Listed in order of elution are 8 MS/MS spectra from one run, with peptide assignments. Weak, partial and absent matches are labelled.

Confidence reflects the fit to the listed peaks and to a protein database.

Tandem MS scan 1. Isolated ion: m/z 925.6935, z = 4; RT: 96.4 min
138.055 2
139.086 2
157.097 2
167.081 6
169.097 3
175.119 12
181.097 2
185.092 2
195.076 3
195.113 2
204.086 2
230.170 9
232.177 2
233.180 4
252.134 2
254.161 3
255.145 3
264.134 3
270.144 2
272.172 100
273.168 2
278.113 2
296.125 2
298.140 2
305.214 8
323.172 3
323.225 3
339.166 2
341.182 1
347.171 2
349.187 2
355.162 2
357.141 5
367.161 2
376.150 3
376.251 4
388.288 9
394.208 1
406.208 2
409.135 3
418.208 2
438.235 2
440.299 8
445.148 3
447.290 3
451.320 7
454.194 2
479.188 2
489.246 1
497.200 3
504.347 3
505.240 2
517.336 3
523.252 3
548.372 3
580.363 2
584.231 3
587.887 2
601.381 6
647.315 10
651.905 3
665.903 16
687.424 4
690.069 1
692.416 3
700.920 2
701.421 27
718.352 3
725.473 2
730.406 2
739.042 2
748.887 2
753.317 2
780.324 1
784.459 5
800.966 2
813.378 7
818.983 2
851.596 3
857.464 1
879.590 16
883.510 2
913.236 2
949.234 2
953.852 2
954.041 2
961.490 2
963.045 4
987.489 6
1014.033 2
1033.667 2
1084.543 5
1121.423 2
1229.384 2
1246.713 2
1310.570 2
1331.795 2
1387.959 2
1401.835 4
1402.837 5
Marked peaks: 157.097 [int. SP-CO], 167.081 [int. SP-H2O], 169.097 [int. PA], 175.119 [y(1)], 185.092 [int. SP], 195.113 [int. PP], 252.134 [int. PGP], 254.161 [y(2)-H2O], 255.145 [y(2)-NH3], 270.144 [int. PTA], 272.172 [y(2)], 298.140 [int. PAE], 305.214 [tag ion], 323.172 [int. PGPA], 341.182 [int. PATA], 355.162 [int. GPAE], 357.141 [int. PSGD], 376.150 [int. PYD], 376.251 [b(1)], 438.235 [int. PPATA], 440.299 [b(3)++], 447.290 [b(2)], 504.347 [int. AK(tmtpro)], 517.336 [b(5)++], 523.252 [int. PGPAEA], 601.381 [b(7)++], 647.315 [y(5)], 665.903 [b(8)++], 692.416 [b(9)-H2O++], 701.421 [b(9)++], 718.352 [y(6)], 784.459 [b(11)-H3PO4++], 851.596 [a(3)], 879.590 [b(3)], 883.510 [b(13)-H3PO4++], 987.489 [y(9)], 1033.667 [b(5)], 1084.543 [y(10)], 1401.835 [b(9)], 1402.837 [b(9) isotope]
Possible sequences: {"(tmtpro)-AAK(tmtpro)PGPAEAPS(ph)PTASPSGDAS(ph)PPATAPYDPR": "50%", "(tmtpro)-AAK(tmtpro)PGPAEAPS(ph)PTAS(ph)PSGDASPPATAPYDPR": "30%", "(tmtpro)-AAK(tmtpro)PGPAEAPS(ph)PTASPS(ph)GDASPPATAPYDPR": "10%"}
Protein's organism: Homo sapiens

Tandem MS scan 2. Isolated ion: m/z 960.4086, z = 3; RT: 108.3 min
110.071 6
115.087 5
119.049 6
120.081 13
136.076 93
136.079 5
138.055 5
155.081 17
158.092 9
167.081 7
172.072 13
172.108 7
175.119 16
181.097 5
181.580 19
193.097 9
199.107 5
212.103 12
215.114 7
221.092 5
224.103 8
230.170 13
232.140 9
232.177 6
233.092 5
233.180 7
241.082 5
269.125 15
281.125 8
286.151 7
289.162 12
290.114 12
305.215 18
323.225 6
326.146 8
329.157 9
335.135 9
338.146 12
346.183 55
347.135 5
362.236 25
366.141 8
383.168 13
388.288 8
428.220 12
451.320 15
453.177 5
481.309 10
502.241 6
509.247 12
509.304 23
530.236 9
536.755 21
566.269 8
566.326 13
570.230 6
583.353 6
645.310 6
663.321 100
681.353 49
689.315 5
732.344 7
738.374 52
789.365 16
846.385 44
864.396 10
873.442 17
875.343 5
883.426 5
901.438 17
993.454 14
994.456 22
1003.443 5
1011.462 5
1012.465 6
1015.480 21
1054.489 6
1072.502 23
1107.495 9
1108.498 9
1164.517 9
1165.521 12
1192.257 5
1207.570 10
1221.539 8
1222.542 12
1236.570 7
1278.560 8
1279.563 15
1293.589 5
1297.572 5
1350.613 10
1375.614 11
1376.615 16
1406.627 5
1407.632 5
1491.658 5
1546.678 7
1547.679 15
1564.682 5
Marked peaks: 120.081 [F immonium], 136.076 [Y immonium], 155.081 [int. GP], 158.092 [y(1)-NH3], 172.072 [int. NG], 175.119 [y(1)], 193.097 [int. GY-CO], 212.103 [int. GGP], 215.114 [y(2)-NH3], 221.092 [int. GY], 232.140 [y(2)], 269.125 [int. GGGP], 289.162 [y(3)], 305.215 [tag ion], 329.157 [y(4)-NH3], 335.135 [int. GYN], 346.183 [y(4)], 362.236 [b(1)], 383.168 [int. PGGGN], 481.309 [a(2)], 509.247 [y(5)], 509.304 [b(2)], 530.236 [int. PGGGNF], 566.269 [y(6)], 566.326 [b(3)], 663.321 [y(7)], 681.353 [b(4)], 732.344 [y(8)-H3PO4], 738.374 [b(5)], 789.365 [y(9)-H3PO4], 846.385 [y(10)-H3PO4], 873.442 [a(6)], 883.426 [b(6)-H2O], 901.438 [b(6)], 993.454 [y(11)-H3PO4], 1015.480 [b(7)], 1054.489 [b(8)-H2O], 1072.502 [b(8)], 1107.495 [y(12)-H3PO4], 1108.498 [y(12)-H3PO4 isotope], 1164.517 [y(13)-H3PO4], 1165.521 [y(13)-H3PO4 isotope], 1221.539 [y(14)-H3PO4], 1278.560 [y(15)-H3PO4], 1375.614 [y(16)-H3PO4], 1376.615 [y(16)-H3PO4 isotope], 1406.627 [b(12)], 1407.632 [b(12) isotope], 1546.678 [y(19)-H3PO4]
Possible sequences: {"(tmtpro)-GFGDGYNGYGGGPGGGNFGGS(ph)PGYGGGR": "99%"}
Mods: a TMTpro tag on the N-terminus and phosphorylation on S21 | Error: -0.6 ppm | Bonds covered: 16 of 27 | Protein's organism: Homo sapiens

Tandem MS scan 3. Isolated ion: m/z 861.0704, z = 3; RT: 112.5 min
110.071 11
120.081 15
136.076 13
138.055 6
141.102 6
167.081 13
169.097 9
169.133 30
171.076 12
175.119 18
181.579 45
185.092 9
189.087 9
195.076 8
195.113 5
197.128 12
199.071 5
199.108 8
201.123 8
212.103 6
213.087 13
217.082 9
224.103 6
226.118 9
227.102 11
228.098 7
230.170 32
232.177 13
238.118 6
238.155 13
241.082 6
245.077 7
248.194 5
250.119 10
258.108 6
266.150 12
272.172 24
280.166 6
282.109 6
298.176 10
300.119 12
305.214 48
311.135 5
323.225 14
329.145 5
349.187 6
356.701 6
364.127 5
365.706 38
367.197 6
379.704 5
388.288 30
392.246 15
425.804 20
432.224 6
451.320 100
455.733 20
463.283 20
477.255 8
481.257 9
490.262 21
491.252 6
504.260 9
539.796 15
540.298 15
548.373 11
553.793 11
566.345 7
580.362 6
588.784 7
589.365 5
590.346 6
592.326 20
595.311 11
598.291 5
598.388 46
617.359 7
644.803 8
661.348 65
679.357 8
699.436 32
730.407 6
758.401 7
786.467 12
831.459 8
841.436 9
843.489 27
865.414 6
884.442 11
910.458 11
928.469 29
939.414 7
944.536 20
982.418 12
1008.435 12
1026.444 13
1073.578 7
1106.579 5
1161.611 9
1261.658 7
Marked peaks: 120.081 [F immonium], 280.166 [int. PVT-H2O], 298.176 [int. PVT], 305.214 [tag ion], 364.127 [int. S(ph)PV], 392.246 [b(1)], 451.320 [y(1)], 463.283 [b(2)], 592.326 [b(3)], 598.388 [y(2)], 661.348 [b(4)-H3PO4], 699.436 [y(3)], 758.401 [b(5)-H3PO4], 786.467 [y(4)], 843.489 [y(5)], 939.414 [b(6)-H2O], 944.536 [y(6)], 1026.444 [b(7)-H3PO4], 1073.578 [y(7)], 1261.658 [y(9)]
Possible sequences: {"(tmtpro)-SAES(ph)PTS(ph)PVTSETGSTFK(tmtpro)": "70%", "(tmtpro)-SAES(ph)PT(ph)SPVTSETGSTFK(tmtpro)": "25%"}
Protein's organism: Homo sapiens

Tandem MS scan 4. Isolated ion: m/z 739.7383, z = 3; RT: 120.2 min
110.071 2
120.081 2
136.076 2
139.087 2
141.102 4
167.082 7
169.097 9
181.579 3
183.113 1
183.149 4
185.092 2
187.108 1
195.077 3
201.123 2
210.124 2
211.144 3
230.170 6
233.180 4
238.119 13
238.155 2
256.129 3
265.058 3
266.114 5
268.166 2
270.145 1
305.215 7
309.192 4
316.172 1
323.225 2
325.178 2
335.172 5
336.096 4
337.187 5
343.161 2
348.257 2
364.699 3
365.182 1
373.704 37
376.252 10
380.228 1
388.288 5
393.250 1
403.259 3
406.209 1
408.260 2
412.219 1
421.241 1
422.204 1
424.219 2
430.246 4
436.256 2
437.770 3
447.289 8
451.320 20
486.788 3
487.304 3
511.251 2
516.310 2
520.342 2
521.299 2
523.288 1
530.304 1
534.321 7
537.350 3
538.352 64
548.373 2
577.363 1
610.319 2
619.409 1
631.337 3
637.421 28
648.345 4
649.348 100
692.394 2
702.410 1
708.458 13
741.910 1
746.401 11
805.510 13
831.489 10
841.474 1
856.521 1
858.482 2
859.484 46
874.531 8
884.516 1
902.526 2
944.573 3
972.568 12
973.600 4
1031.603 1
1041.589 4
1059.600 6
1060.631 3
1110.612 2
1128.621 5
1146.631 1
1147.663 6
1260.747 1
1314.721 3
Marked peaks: 141.102 [int. PA-CO], 169.097 [int. PA], 183.113 [int. LS-H2O], 183.149 [int. PL-CO], 187.108 [int. SV], 201.123 [int. LS], 211.144 [int. PL], 265.058 [int. S(ph)P], 268.166 [int. PAV], 305.215 [tag ion], 336.096 [int. S(ph)PA], 348.257 [a(1)], 376.252 [b(1)], 403.259 [y(5)++], 437.770 [y(6)-H3PO4++], 447.289 [b(2)], 451.320 [y(1)], 487.304 [y(7)-H3PO4++], 516.310 [b(3)-H2O], 520.342 [y(2)-H2O], 534.321 [b(3)], 538.352 [y(2)], 619.409 [y(3)-H2O], 631.337 [b(4)-H2O], 637.421 [y(3)], 649.348 [b(4)], 708.458 [y(4)], 746.401 [b(5)], 805.510 [y(5)], 831.489 [a(6)], 841.474 [b(6)-H2O], 859.484 [b(6)], 874.531 [y(6)-H3PO4], 944.573 [a(7)], 972.568 [b(7)], 973.600 [y(7)-H3PO4], 1031.603 [a(8)], 1041.589 [b(8)-H2O], 1059.600 [b(8)], 1060.631 [y(8)-H3PO4], 1128.621 [b(9)-H2O], 1146.631 [b(9)], 1147.663 [y(9)-H3PO4], 1260.747 [y(10)-H3PO4], 1314.721 [b(11)-H3PO4]
Possible sequences: {"(tmtpro)-AASDPLLSSVS(ph)PAVSK(tmtpro)": "99%"}
Mods: a TMTpro tag on the N-terminus, phosphorylation on S11 and a TMTpro tag on K16 | Error: -0.9 ppm | Bonds covered: 14 of 15 | Protein's organism: Homo sapiens

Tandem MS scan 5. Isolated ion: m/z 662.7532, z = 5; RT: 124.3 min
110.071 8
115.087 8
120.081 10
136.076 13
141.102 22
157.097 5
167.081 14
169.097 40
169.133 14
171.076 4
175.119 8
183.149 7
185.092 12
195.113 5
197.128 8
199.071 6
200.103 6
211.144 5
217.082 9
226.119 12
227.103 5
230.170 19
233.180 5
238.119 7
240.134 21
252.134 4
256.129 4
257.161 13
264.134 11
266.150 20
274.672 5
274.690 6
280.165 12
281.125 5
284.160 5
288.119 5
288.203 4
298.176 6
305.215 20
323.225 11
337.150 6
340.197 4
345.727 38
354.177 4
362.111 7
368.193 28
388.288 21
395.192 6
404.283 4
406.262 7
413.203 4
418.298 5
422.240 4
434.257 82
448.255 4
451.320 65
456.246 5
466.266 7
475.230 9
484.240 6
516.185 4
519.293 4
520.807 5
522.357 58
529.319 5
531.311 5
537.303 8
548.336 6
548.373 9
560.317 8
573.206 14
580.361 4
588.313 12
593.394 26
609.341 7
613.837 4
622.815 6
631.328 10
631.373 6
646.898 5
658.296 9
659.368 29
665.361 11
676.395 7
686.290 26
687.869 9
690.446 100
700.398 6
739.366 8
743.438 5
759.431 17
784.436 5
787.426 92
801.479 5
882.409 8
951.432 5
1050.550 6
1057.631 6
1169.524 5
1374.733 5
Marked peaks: 141.102 [int. AP-CO], 157.097 [int. PS-CO], 167.081 [int. PS-H2O], 169.097 [int. AP], 169.133 [int. PV-CO], 183.149 [int. LP-CO], 185.092 [int. PS], 195.113 [int. PP], 197.128 [int. PV], 199.071 [int. SE-H2O], 200.103 [int. AQ], 211.144 [int. LP], 217.082 [int. SE], 226.119 [int. PQ], 238.119 [int. APS-H2O], 240.134 [int. PAA], 256.129 [int. APS], 266.150 [int. PVS-H2O], 280.165 [int. PSL-H2O], 284.160 [int. PVS], 288.119 [int. SEA], 298.176 [int. PSL], 305.215 [tag ion], 345.727 [y(4)++], 354.177 [int. PQQ], 362.111 [int. PPS(ph)], 368.193 [int. PAAQ], 406.262 [a(1)], 413.203 [int. PVSE], 422.240 [int. PGGLP], 434.257 [b(1)], 451.320 [y(1)], 466.266 [int. PSLPA], 484.240 [int. PVSEA], 516.185 [int. PPS(ph)PG], 520.807 [y(8)-NH3++], 522.357 [y(2)], 529.319 [y(8)++], 531.311 [b(2)], 537.303 [int. PSLPAA], 573.206 [int. PPS(ph)PGG], 593.394 [y(3)], 631.373 [a(3)], 659.368 [b(3)], 690.446 [y(4)], 759.431 [a(4)], 787.426 [b(4)], 801.479 [y(5)-NH3], 1050.550 [b(7)-H3PO4], 1057.631 [y(8)], 1374.733 [b(11)-H3PO4]
Possible sequences: {"(tmtpro)-EPQQPPS(ph)PGGLPVSEAPSLPAAQPAAK(tmtpro)": "90%"}
Mods: a TMTpro tag on the N-terminus, phosphorylation on S7 and a TMTpro tag on K27 | Error: -0.2 ppm | Bonds covered: 9 of 26 | Protein's organism: Homo sapiens

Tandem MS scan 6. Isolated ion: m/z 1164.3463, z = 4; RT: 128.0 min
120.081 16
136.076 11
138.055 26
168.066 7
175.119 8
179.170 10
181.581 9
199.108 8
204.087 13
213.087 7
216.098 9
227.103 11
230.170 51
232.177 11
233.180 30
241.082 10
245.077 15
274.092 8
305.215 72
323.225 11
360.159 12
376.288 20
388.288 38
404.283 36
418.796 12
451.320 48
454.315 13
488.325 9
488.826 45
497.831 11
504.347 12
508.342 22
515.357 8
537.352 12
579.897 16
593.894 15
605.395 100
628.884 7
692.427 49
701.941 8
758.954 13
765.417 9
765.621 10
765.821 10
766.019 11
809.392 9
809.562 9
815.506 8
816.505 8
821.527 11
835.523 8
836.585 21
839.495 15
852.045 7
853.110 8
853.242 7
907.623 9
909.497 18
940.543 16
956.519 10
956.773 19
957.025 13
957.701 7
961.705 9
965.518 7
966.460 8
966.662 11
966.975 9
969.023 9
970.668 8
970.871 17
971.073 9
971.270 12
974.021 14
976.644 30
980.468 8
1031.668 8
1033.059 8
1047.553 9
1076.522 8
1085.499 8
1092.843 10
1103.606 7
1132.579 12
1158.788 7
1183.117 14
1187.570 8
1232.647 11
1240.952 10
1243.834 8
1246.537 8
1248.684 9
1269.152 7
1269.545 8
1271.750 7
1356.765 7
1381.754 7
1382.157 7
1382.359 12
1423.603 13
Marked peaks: 120.081 [F immonium], 136.076 [Y immonium], 305.215 [tag ion], 376.288 [a(1)], 404.283 [b(1)], 418.796 [b(2)++], 451.320 [y(1)], 454.315 [b(3)++], 488.826 [b(4)-H3PO4++], 508.342 [y(2)], 537.352 [b(5)-H3PO4++], 593.894 [b(6)-H3PO4++], 605.395 [y(3)], 692.427 [y(4)], 758.954 [b(9)-H3PO4++], 836.585 [b(2)], 839.495 [y(5)], 907.623 [b(3)], 909.497 [b(12)-H3PO4++], 940.543 [y(6)], 974.021 [b(13)-H3PO4++], 976.644 [b(4)-H3PO4], 1033.059 [y(13)++], 1047.553 [b(14)-H3PO4++], 1103.606 [y(7)], 1232.647 [y(8)]
Possible sequences: {"(tmtpro)-VK(tmtpro)AS(ph)PITNDGEDEFVPSDGLDK(tmtpro)DEYTFSPGK(tmtpro)": "99%"}
Mods: a TMTpro tag on the N-terminus, a TMTpro tag on K2, phosphorylation on S4, a TMTpro tag on K22 and a TMTpro tag on K31 | Error: +0.8 ppm | Bonds covered: 12 of 30 | Protein's organism: Homo sapiens

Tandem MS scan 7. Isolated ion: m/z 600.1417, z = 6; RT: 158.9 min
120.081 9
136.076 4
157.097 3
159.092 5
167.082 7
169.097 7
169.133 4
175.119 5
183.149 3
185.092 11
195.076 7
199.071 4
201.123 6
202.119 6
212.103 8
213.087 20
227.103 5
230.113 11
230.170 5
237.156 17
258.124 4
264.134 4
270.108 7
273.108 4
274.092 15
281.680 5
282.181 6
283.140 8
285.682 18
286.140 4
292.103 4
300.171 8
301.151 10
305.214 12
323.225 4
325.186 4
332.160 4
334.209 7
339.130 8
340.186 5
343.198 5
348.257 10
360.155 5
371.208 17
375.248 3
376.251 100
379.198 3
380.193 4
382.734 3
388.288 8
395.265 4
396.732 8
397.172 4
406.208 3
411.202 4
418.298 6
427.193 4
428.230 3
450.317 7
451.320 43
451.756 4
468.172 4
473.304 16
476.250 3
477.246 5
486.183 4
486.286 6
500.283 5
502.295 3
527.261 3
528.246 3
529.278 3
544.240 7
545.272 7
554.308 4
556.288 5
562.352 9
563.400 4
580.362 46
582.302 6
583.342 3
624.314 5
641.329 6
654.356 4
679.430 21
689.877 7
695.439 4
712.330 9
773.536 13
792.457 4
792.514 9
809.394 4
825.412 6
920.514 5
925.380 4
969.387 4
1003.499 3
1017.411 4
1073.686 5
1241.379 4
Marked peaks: 120.081 [F immonium], 212.103 [int. PGG], 270.108 [int. PDG], 281.680 [y(2)-H2O++], 282.181 [int. PAL], 283.140 [int. PGGA], 305.214 [tag ion], 348.257 [a(1)], 360.155 [int. PDF], 376.251 [b(1)], 379.198 [int. PPPS], 380.193 [int. PPGGA], 395.265 [int. PALL], 397.172 [int. PSPD], 406.208 [int. PPPGG], 451.320 [y(1)], 473.304 [b(2)], 476.250 [int. PPPPS], 477.246 [int. PPPGGA], 486.183 [int. PDGSE], 528.246 [int. PDFPA], 544.240 [int. PSPDF], 562.352 [y(2)-H2O], 580.362 [y(2)], 641.329 [int. PDFPAL], 679.430 [y(3)], 792.514 [y(4)], 920.514 [b(7)-H3PO4], 1073.686 [y(7)]
Possible sequences: {"(tmtpro)-APPPPSS(ph)PPPGGAPDGSEPSPDFPALLVEK(tmtpro)": "65%", "(tmtpro)-APPPPS(ph)SPPPGGAPDGSEPSPDFPALLVEK(tmtpro)": "20%", "(tmtpro)-APPPPSSPPPGGAPDGSEPS(ph)PDFPALLVEK(tmtpro)": "5%"}
Protein's organism: Homo sapiens

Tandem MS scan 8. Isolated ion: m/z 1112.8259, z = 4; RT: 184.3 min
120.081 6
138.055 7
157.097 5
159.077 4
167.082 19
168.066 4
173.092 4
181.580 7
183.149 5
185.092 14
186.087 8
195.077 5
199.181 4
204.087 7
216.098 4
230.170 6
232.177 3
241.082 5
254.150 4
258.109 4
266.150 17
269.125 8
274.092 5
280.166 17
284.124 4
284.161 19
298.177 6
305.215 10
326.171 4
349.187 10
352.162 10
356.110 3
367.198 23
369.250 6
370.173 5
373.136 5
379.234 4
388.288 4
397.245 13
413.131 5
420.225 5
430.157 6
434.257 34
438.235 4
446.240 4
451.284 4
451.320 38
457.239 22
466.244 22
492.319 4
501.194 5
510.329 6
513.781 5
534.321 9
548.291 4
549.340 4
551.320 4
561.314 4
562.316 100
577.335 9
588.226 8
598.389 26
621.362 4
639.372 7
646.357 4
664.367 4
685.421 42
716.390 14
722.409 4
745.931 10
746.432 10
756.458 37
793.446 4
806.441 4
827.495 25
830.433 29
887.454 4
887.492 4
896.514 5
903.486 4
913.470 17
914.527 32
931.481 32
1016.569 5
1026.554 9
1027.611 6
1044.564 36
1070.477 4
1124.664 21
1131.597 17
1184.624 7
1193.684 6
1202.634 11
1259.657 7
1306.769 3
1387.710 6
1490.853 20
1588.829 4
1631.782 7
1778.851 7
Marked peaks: 120.081 [F immonium], 157.097 [int. PS-CO], 159.077 [int. SA], 167.082 [int. PS-H2O], 173.092 [int. TA], 185.092 [int. PS], 186.087 [int. GQ], 216.098 [int. NT], 258.109 [int. QE], 266.150 [int. PSV-H2O], 269.125 [int. PGN], 280.166 [int. SLP-H2O], 284.161 [int. PSV], 298.177 [int. SLP], 305.215 [tag ion], 370.173 [int. PGNT], 373.136 [int. QED], 397.245 [int. PSVL], 430.157 [int. GQED], 434.257 [b(1)], 451.320 [y(1)], 510.329 [int. PSVLL], 534.321 [a(2)], 562.316 [b(2)], 598.389 [y(2)], 639.372 [int. PSVLLE], 685.421 [y(3)], 716.390 [b(4)], 745.931 [y(12)-H3PO4++], 746.432 [y(12)-H3PO4++ isotope], 756.458 [y(4)], 827.495 [y(5)], 830.433 [b(5)], 896.514 [y(6)-H2O], 903.486 [a(6)], 913.470 [b(6)-H2O], 914.527 [y(6)], 931.481 [b(6)], 1016.569 [a(7)], 1026.554 [b(7)-H2O], 1027.611 [y(7)], 1044.564 [b(7)], 1124.664 [y(8)], 1131.597 [b(8)], 1184.624 [b(9)-H2O], 1193.684 [y(9)-H3PO4], 1202.634 [b(9)], 1259.657 [b(10)], 1306.769 [y(10)-H3PO4], 1387.710 [b(11)], 1490.853 [y(12)-H3PO4], 1588.829 [y(12)], 1631.782 [b(13)], 1778.851 [b(14)]
Possible sequences: {"(tmtpro)-EQPGNTISAGQEDFPSVLLETAASLPSLS(ph)PLSAASFK(tmtpro)": "95%"}
Mods: a TMTpro tag on the N-terminus, phosphorylation on S29 and a TMTpro tag on K37 | Error: +1.1 ppm | Bonds covered: 21 of 36 | Protein's organism: Homo sapiens

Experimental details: Organism of origin: Homo sapiens. Sample details: material: cortical organoids. Protein digestion was performed with trypsin. Fragmentation by HCD; spectra measured on Orbitrap Fusion Lumos.